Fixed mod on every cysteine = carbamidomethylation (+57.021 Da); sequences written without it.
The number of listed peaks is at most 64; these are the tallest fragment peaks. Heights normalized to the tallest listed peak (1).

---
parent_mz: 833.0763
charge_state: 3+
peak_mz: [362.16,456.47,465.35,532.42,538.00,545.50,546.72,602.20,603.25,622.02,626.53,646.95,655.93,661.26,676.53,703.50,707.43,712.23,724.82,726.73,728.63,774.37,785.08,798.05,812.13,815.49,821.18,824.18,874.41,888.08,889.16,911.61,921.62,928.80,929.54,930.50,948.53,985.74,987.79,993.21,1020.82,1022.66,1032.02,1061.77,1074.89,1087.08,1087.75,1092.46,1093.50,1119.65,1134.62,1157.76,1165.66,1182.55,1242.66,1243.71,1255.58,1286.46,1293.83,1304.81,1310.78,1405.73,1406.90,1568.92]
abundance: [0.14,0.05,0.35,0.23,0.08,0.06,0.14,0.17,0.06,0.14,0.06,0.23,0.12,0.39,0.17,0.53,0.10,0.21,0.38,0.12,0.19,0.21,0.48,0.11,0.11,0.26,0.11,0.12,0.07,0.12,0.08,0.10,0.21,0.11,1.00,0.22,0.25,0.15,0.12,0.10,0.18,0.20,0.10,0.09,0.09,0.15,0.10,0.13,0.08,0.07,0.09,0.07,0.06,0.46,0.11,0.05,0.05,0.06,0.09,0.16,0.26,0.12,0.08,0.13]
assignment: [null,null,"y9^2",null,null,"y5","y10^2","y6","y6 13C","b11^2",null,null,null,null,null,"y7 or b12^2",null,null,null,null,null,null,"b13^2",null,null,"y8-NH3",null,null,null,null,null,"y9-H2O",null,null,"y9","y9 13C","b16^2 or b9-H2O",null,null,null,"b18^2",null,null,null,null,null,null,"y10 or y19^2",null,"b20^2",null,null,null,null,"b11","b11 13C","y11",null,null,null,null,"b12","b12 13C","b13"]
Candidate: EAISAHLDELYYYPETGSPTLK 0.90
PTMs: none
Molecular formula: C114H169N25O38
Share of listed intensity explained: 43%
Source protein: Histidinol-phosphate aminotransferase (hisC, A6QF32)
Location: 48-69
Precursor neutral mass: 2496.207 Da
Residues whose order the peaks leave open: E1-Y11, P14-T16, P19-T20, L21-K22

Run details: Sampled organism(s): Staphylococcus aureus subsp. aureus str. Newman. The sample: strain: Newman; material: cells; medium: chemically defined medium without methionine; treatment: methionine addition after methionine deprivation; dose: 10 mM methionine. Enzymatic digestion was performed using trypsin. Fragment m/z values are accurate only to about 0.5.